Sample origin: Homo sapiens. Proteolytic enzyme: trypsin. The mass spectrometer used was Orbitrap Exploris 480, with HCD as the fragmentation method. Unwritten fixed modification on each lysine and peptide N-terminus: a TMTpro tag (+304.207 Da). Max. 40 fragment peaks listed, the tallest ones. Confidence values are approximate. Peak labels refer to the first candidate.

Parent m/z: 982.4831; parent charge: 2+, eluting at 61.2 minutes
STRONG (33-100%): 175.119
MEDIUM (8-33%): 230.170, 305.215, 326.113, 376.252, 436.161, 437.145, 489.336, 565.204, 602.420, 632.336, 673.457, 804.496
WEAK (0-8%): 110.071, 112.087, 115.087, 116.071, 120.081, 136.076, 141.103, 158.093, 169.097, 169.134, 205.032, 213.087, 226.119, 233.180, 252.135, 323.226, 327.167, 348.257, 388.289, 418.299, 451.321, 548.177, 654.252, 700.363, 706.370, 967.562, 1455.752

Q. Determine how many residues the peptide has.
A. It contains 14 residues.

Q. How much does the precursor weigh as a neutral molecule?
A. By the relation M = (m/z − 1.00728) × 2, M is 1962.952 Da.

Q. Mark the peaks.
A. 175.119 y1 +R | 326.113 y2 +C(triox) | 654.252 y5 +AEQ | 376.252 b1 +A | 489.336 b2 +L | 602.420 b3 +L | 673.457 b4 +A | 804.496 b5 +M | 967.562 b6 +Y | 158.093 y1-NH3 | 436.161 y3-H2O | 437.145 y3-NH3 | 565.204 y4-H2O | 348.257 a1 | 112.087 imm R-NH3 | 136.076 imm Y | 305.215 cleaved tag

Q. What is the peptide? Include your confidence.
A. ALLAMYTNQAEQC(triox)R
P(correct): 0.90
Other contenders: none found

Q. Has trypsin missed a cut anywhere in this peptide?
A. Count: 0.